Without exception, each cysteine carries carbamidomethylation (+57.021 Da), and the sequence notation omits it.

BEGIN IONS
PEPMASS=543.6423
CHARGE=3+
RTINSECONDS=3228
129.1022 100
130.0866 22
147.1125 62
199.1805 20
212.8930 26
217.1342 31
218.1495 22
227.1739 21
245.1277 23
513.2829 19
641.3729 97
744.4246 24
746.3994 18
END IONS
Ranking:
#1 LRDAGKPFAEAAAIAK (prob. 90%)
Modifications: none; Theoretical neutral mass: 1627.9046 Da; Mass error: +0.3 ppm; Intensity explained: 82%; Cleavages seen: 5 of 15; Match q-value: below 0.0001; Residues whose order the peaks leave open: L1-G5, P7-F8, A9-I14
Labelled peaks: 129.1022 (y1-H2O), 130.0866 (y1-NH3), 147.1125 (y1), 217.1342 (int(PF-CO)), 218.1495 (y2), 245.1277 (int(PF)), 513.2829 (b5), 641.3729 (b6), 744.4246 (y8)

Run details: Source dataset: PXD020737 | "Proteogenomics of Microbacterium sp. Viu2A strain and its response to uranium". Derived from Microbacterium sp. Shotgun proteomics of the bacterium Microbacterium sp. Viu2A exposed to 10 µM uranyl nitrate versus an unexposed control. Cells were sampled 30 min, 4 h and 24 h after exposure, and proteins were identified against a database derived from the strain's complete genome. Experimental condition: strain: Viu2A. Digestion: trypsin. MS/MS acquired on Q Exactive HF.